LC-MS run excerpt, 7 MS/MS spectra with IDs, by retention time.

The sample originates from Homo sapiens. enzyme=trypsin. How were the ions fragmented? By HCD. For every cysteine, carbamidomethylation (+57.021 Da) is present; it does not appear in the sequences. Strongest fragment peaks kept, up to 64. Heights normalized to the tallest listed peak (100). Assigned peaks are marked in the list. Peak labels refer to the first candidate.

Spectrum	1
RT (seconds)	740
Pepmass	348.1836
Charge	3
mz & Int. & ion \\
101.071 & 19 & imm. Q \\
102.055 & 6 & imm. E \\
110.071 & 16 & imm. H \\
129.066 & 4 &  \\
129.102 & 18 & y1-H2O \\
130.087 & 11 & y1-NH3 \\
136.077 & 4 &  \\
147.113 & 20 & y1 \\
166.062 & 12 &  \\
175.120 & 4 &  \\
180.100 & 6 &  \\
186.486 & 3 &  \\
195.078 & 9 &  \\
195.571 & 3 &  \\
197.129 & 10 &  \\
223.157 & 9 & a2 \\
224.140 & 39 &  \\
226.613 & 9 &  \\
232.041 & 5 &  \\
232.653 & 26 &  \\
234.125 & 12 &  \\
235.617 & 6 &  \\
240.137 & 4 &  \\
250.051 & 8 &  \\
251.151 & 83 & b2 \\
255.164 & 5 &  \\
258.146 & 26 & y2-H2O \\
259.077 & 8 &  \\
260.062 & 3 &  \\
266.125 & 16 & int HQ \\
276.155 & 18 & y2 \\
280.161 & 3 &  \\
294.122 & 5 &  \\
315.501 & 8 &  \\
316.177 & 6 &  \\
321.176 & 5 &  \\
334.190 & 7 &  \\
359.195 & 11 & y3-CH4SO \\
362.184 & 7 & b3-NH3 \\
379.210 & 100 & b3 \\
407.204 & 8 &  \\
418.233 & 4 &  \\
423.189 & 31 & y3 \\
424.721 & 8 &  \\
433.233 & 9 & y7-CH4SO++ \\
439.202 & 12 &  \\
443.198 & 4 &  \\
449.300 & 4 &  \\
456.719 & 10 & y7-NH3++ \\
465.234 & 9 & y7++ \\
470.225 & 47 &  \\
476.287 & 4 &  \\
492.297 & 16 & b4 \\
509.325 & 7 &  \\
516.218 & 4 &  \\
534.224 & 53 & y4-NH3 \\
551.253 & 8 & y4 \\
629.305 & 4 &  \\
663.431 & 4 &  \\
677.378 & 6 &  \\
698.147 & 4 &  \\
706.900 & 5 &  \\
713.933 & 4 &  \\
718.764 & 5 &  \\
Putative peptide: LHQLQM[Oxidation]EK
Conf.: near certain, 99%
Molecular formula: C44H75N13O14S
Calculated mass: 1041.5277 Da
Measured neutral mass: 1041.529 Da

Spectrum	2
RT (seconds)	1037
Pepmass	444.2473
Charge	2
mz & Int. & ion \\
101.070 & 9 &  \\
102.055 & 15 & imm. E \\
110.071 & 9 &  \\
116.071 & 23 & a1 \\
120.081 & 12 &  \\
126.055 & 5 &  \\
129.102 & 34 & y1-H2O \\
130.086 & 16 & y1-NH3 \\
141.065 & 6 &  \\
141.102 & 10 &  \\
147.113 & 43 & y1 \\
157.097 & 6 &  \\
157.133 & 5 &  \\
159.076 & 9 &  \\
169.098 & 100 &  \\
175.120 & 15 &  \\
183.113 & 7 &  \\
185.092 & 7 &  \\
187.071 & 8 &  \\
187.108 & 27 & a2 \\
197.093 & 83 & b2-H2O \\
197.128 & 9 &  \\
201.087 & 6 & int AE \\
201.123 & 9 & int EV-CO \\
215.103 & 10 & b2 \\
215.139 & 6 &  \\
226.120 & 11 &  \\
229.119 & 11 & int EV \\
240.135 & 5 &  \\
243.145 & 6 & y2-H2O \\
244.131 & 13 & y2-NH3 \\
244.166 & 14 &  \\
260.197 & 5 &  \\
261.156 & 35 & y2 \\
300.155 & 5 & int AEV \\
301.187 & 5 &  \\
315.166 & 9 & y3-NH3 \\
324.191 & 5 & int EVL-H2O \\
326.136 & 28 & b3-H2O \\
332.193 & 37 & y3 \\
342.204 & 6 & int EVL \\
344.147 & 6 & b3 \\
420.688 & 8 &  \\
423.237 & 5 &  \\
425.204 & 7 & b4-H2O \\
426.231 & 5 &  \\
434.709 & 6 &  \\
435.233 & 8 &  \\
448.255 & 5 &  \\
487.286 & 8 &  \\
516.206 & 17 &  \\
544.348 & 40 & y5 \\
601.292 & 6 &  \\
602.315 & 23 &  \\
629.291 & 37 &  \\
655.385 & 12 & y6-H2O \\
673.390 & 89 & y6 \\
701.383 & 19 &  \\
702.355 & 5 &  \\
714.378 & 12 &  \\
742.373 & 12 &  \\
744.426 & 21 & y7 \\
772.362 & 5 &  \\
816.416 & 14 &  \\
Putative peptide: [Acetyl]-TAEVLANK
Conf.: near certain, 99%
Molecular formula: C38H66N10O14
Calculated mass: 886.4760 Da
Measured neutral mass: 886.480 Da

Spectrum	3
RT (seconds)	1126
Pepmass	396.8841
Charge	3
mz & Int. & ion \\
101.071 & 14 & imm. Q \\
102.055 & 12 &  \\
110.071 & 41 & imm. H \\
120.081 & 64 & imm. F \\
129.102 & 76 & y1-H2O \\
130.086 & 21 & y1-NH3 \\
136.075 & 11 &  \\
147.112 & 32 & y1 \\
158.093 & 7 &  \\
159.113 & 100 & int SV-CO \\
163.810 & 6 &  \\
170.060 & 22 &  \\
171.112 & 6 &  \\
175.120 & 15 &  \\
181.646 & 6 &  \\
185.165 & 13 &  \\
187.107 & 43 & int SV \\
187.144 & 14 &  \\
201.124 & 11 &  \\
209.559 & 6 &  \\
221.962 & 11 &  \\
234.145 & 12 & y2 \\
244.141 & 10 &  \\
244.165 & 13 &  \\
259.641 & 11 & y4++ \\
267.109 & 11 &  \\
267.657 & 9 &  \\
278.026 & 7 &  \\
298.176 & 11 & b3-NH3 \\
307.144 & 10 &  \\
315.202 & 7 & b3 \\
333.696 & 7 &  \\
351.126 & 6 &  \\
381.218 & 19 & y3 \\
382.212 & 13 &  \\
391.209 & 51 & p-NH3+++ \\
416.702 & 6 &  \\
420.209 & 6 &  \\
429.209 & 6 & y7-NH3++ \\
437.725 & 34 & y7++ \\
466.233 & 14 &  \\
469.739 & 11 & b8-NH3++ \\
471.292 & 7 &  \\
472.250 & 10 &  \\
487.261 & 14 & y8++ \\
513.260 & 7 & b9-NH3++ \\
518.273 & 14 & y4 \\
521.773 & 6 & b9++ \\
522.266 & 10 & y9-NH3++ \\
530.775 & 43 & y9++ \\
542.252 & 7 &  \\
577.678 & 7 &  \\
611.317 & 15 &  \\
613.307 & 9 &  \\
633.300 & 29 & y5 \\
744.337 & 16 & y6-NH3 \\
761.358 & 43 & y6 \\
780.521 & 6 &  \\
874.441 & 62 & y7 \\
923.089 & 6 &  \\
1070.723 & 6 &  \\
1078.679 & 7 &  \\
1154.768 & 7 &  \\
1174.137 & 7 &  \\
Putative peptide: KSVLQDHFSK
Conf.: near certain, 99%
Molecular formula: C53H85N15O16
Calculated mass: 1187.6299 Da
Measured neutral mass: 1187.630 Da

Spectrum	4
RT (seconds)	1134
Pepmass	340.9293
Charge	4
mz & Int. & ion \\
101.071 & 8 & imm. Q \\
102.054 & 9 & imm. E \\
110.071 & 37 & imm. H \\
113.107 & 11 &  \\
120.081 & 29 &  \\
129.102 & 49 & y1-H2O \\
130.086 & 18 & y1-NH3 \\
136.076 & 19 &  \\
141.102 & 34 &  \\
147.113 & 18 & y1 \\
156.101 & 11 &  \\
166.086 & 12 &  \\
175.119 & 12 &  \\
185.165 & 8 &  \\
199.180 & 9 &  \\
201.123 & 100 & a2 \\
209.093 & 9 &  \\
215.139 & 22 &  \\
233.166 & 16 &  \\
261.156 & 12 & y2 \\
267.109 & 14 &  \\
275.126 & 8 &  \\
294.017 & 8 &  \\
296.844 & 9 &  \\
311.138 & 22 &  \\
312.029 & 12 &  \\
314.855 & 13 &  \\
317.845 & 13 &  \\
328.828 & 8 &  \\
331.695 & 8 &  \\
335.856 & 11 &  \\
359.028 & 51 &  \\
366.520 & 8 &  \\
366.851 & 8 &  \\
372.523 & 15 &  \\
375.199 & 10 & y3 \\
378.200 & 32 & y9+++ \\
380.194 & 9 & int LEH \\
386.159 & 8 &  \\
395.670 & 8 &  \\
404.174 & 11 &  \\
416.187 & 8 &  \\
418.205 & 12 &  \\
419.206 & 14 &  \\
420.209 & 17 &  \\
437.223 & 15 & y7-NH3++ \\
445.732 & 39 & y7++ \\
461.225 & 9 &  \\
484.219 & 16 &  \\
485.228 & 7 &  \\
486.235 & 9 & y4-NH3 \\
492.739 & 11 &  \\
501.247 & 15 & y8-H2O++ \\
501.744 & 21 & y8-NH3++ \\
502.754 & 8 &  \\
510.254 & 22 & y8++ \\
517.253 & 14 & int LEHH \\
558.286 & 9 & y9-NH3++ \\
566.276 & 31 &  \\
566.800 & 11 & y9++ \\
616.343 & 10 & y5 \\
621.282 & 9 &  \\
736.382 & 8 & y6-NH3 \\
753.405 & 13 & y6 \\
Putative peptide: DILEHHLQNNK
Conf.: near certain, 99%
Molecular formula: C58H93N19O19
Calculated mass: 1359.6895 Da
Measured neutral mass: 1359.688 Da

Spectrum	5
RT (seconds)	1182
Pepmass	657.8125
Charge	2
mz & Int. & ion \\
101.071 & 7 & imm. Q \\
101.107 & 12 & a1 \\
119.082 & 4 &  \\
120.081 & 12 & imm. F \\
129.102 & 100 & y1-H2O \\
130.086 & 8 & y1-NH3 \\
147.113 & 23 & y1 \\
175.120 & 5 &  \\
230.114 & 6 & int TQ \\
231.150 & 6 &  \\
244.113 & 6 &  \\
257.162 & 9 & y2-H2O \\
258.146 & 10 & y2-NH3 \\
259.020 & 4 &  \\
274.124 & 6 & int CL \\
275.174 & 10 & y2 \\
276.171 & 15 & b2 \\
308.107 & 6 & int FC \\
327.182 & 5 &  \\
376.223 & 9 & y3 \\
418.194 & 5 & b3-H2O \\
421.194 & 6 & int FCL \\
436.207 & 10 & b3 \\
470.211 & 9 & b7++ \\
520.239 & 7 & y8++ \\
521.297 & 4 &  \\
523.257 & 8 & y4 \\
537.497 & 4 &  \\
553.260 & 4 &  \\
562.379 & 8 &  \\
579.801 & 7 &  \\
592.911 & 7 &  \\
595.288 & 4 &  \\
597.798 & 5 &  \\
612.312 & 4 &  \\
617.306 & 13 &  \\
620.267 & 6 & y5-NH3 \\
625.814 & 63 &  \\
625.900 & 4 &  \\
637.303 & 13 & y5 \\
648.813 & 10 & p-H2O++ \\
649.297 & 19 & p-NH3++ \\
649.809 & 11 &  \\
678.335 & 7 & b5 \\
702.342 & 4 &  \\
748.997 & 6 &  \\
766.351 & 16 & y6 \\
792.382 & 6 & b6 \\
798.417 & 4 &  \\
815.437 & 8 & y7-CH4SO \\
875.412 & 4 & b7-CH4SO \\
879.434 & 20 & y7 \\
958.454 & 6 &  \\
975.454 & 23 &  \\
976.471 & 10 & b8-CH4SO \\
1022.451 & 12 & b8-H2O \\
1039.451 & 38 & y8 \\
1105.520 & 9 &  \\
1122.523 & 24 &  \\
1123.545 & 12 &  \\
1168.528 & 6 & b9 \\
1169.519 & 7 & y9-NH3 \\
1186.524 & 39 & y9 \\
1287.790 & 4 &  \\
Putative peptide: KFCLENM[Oxidation]TQK
Conf.: near certain, 99%
Molecular formula: C55H91N15O18S2
Calculated mass: 1313.6108 Da
Measured neutral mass: 1313.610 Da

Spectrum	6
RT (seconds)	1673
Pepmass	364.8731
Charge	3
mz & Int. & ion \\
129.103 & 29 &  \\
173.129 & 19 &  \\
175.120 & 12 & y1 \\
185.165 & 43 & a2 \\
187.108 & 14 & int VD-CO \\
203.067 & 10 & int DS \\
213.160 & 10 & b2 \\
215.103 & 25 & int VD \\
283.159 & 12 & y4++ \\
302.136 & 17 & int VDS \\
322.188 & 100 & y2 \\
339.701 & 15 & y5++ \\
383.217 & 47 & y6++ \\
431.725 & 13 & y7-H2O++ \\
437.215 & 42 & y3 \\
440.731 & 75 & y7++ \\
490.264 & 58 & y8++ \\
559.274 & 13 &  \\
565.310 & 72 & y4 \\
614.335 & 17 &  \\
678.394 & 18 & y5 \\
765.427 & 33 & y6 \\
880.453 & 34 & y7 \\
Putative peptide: LVDSIKDFR
Conf.: near certain, 99%
Molecular formula: C49H81N13O15
Calculated mass: 1091.5975 Da
Measured neutral mass: 1091.597 Da

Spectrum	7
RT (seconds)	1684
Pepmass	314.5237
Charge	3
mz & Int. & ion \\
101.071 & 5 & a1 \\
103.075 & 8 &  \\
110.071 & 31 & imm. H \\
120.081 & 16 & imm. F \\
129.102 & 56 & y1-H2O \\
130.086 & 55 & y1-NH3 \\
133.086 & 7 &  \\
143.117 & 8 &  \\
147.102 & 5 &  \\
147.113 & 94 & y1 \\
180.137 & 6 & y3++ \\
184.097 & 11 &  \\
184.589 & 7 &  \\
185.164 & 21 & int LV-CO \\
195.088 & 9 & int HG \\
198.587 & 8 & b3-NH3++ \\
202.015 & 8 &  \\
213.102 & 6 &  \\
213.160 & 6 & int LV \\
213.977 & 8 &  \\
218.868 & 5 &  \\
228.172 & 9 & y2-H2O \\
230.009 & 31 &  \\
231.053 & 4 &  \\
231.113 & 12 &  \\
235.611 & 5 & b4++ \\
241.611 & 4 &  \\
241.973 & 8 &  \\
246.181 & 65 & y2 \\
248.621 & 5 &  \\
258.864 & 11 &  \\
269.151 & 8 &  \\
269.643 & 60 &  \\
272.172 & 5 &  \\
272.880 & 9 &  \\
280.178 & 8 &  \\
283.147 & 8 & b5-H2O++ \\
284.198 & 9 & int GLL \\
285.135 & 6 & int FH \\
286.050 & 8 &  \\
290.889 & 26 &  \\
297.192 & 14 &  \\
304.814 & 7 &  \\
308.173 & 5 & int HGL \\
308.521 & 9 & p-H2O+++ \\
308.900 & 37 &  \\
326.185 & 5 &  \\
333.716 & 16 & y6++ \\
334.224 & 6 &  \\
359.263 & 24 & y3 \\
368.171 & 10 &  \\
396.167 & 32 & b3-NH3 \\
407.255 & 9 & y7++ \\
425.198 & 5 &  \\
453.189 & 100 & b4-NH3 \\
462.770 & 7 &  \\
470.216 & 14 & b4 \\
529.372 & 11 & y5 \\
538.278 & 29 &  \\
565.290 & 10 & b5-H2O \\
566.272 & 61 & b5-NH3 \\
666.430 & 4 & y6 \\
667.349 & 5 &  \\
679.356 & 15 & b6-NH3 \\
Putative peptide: QFHGLLVK
Conf.: near certain, 99%
Molecular formula: C45H72N12O10
Calculated mass: 940.5494 Da
Measured neutral mass: 940.549 Da